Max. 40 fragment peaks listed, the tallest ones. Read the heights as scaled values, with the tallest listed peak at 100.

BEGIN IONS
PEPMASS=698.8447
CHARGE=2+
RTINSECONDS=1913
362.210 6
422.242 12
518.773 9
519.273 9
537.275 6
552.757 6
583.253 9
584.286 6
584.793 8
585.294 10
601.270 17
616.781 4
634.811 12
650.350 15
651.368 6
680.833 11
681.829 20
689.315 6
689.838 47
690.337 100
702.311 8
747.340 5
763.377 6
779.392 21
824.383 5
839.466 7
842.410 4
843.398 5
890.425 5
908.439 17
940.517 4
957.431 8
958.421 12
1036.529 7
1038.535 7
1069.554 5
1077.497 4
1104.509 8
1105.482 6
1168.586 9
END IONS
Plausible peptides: {"QTMKEELDFQK": 0.99}
Modified residues: none; Chemical formula: C60H97N15O21S; Theoretical neutral mass: 1395.6704 Da; Error: +3.2 ppm; Matched intensity: 72%; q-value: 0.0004; Observed mass: 1395.675 Da
Fragment ions:
m/z 422.242: y3
m/z 518.773: y8++
m/z 519.273: y8++ iso1
m/z 537.275: y4
m/z 552.757: b9-H2O++
m/z 584.286: y9++
m/z 601.270: b5-NH3
m/z 616.781: b10-H2O++
m/z 634.811: y10++
m/z 650.350: y5
m/z 689.838: precursor-H2O++
m/z 690.337: precursor-NH3++
m/z 747.340: b6
m/z 779.392: y6
m/z 842.410: b7-H2O
m/z 843.398: b7-NH3
m/z 890.425: y7-H2O
m/z 908.439: y7
m/z 957.431: b8-H2O
m/z 958.421: b8-NH3
m/z 1036.529: y8
m/z 1104.509: b9-H2O
m/z 1105.482: b9-NH3

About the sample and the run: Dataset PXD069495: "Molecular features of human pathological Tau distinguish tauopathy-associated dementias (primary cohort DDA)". The sample originates from Homo sapiens. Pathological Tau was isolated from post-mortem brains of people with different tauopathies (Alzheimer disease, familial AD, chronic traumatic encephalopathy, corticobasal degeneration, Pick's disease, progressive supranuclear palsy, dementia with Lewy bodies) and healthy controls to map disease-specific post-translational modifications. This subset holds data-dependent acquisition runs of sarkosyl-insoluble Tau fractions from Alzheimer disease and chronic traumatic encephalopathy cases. Proteins were cut into peptides with trypsin. Analysis was carried out on timsTOF Pro.